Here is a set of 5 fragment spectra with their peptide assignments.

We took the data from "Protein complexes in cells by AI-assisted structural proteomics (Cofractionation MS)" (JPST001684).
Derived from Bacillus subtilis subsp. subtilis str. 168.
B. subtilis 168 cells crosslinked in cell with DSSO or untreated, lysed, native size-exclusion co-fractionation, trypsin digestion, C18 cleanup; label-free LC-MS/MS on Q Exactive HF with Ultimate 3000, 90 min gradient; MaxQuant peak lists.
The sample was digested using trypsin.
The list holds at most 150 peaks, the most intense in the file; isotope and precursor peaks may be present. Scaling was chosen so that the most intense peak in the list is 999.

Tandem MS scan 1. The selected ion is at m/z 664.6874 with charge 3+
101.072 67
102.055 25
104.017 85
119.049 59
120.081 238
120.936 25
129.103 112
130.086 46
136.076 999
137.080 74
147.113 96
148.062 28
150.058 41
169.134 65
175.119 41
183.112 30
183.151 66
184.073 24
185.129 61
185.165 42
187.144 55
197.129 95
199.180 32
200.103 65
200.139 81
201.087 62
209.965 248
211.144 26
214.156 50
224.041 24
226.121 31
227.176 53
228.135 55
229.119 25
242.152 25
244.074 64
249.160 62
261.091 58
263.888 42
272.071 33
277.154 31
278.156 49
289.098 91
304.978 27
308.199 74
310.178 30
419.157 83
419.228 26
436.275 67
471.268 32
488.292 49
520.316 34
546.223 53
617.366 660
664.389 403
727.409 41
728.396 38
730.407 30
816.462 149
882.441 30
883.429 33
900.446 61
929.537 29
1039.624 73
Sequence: (pyro)-QIIENGYVYIAQPPLYK (0.90)
Modified residues: cyclisation to pyroglutamate on the N-terminus
Precursor error: -0.0 ppm
Cleavages seen: 7 of 16
Source protein: DNA gyrase subunit B (gyrB, P05652)
Order taken from the database: Q1-V8, A11-Q12, P14-L15
Ion assignments:
* 147.113 = y1
* 310.178 = y2
* 520.316 = y4
* 617.366 = y5
* 816.462 = y7
* 929.537 = y8
* 900.446 = b8
* 129.103 = y1-H2O
* 130.086 = y1-NH3
* 728.396 = y6-NH3
* 882.441 = b8-H2O
* 883.429 = b8-NH3
* 197.129 = a2
* 183.151 = internal PL-CO
* 185.129 = internal IA
* 199.180 = internal II-CO
* 200.103 = internal AQ
* 211.144 = internal PL
* 226.121 = internal QP
* 227.176 = internal II
* 249.160 = internal YI-CO
* 277.154 = internal YI
* 308.199 = internal PPL
* 101.072 = imm(Q)
* 102.055 = imm(E)
* 136.076 = imm(Y)
* 137.080 = imm(Y) isotope

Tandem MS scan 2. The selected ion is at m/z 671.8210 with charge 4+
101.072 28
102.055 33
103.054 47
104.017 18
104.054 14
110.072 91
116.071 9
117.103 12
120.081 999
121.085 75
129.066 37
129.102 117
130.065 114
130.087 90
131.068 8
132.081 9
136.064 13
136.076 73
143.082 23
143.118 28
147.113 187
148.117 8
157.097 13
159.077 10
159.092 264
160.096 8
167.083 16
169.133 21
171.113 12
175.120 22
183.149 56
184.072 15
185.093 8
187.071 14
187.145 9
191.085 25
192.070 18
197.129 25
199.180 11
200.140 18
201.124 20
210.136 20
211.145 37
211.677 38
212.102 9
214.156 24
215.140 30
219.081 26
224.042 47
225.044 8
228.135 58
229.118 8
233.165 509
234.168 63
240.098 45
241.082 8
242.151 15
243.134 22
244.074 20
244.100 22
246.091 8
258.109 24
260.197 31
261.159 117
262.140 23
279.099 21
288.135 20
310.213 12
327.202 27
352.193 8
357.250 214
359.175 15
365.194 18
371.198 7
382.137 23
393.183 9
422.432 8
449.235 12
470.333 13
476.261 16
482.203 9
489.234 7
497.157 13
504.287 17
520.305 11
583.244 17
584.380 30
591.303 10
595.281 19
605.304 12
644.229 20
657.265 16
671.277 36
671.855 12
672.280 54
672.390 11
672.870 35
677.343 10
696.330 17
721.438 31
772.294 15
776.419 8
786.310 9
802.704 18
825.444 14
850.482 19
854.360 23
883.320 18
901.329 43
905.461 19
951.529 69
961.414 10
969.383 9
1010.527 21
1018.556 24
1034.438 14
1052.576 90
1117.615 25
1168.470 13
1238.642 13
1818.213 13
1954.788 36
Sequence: FLEQFDHEDPSTWTTEHNIPLK (0.99)
Modified residues: none
Precursor error: -0.2 ppm
Cleavages seen: 11 of 21
Source protein: 4-hydroxy-3-methylbut-2-enyl diphosphate reductase (ispH, P54473)
Order taken from the database: F1-L2, E3-T12
Ion assignments:
* 147.113 = y1
* 260.197 = y2
* 357.250 = y3
* 470.333 = y4
* 584.380 = y5
* 721.438 = y6
* 850.482 = y7
* 951.529 = y8
* 1052.576 = y9
* 1238.642 = y10
* 261.159 = b2
* 129.102 = y1-H2O
* 130.087 = y1-NH3
* 233.165 = a2
* 157.097 = internal PS-CO
* 167.083 = internal PS-H2O
* 183.149 = internal IP-CO
* 185.093 = internal PS
* 200.140 = internal NI-CO
* 211.145 = internal IP
* 215.140 = internal LE-CO
* 228.135 = internal NI
* 240.098 = internal EQ-H2O
* 243.134 = internal LE
* 258.109 = internal EQ
* 288.135 = internal TW
* 365.194 = internal HNI
* 382.137 = internal DHE
* 482.203 = internal TEHN
* 101.072 = imm(Q)
* 102.055 = imm(E)
* 110.072 = imm(H)
* 120.081 = imm(F)
* 159.092 = imm(W)
* 121.085 = imm(F) isotope
* 148.117 = y1 isotope
* 160.096 = imm(W) isotope
* 234.168 = a2 isotope

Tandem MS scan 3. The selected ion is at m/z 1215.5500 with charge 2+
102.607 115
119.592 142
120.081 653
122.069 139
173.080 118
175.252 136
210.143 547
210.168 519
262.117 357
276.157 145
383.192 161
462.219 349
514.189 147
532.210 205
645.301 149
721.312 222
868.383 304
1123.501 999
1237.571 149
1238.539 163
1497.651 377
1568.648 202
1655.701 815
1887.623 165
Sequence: FNEGTLLSAMENPSAFMQGEEK (0.90)
Modified residues: none
Precursor error: -1.0 ppm
Cleavages seen: 10 of 21
Source protein: DNA topoisomerase 3 (topB, P96583)
Order taken from the database: F1-N2, E3-L7, M10-E11, P13-A15, M17-Q18, G19-E20, E21-K22
Ion assignments:
* 276.157 = y2
* 462.219 = y4
* 721.312 = y6
* 868.383 = y7
* 1123.501 = y10
* 1237.571 = y11
* 1497.651 = y13
* 1568.648 = y14
* 1655.701 = y15
* 262.117 = b2
* 532.210 = b5-NH3
* 645.301 = b6-NH3
* 120.081 = imm(F)

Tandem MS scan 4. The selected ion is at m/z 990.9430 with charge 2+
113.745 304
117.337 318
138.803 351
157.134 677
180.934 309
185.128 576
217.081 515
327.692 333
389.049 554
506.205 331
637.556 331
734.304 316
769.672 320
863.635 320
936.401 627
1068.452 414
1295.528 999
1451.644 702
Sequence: ALSEEGVEVMAMDIDEDK (0.90)
Modified residues: none
Precursor error: +0.5 ppm
Cleavages seen: 6 of 17
Source protein: Ktr system potassium uptake protein C (ktrC, P39760)
Order taken from the database: A1-L2, S3-E5, G6-V7, E8-M10, A11-M12, D13-I14, D15-K18
Ion assignments:
* 506.205 = y4
* 734.304 = y6
* 936.401 = y8
* 1295.528 = y11
* 1451.644 = y13
* 185.128 = b2
* 157.134 = a2
* 217.081 = internal SE

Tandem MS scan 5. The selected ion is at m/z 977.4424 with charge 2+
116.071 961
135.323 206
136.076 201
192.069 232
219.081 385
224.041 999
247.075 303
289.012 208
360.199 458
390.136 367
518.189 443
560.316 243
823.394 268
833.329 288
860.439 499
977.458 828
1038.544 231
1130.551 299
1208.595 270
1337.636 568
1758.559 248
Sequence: DMEAGLENAYYHSIANR (0.90)
Modified residues: none
Precursor error: +0.8 ppm
Cleavages seen: 5 of 16
Source protein: UDP-N-acetylmuramoyl-L-alanyl-D-glutamate--2,6-diaminopimelate ligase (murE, A0A0D1L2G2)
Order taken from the database: D1-M2, E3-L6, E7-Y10, Y11-H12, S13-I14, A15-R17
Ion assignments:
* 360.199 = y3
* 560.316 = y5
* 860.439 = y7
* 1337.636 = y11
* 247.075 = b2
* 219.081 = a2
* 136.076 = imm(Y)